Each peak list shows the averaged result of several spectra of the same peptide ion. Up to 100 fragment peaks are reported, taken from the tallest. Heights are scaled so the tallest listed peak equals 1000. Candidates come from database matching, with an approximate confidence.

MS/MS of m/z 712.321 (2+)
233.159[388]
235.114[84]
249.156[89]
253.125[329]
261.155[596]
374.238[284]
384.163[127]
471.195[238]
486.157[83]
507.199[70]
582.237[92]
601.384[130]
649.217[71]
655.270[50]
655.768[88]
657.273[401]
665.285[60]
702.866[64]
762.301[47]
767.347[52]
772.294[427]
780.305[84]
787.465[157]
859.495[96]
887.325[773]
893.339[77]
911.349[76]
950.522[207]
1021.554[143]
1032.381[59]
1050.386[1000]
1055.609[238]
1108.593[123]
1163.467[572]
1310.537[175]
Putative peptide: IFLYDDWSMPH 0.50; else IFIYDDWSMPH 0.50
The sequence fits with Ile and with Leu.
Peak labels (top candidate):
a2 233.159
y2-H2O 235.114
y2 253.125
b2 261.155
b3 374.238
y3 384.163
y4 471.195
int LYDD 507.199
y9²⁺ 582.237
y10²⁺ 655.768
y5 657.273
b6 767.347
y6 772.294
y7 887.325
y8-H2O 1032.381
y8 1050.386
y9 1163.467
y10 1310.537

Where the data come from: The specimen is from Zea mays. Fragmentation | CID.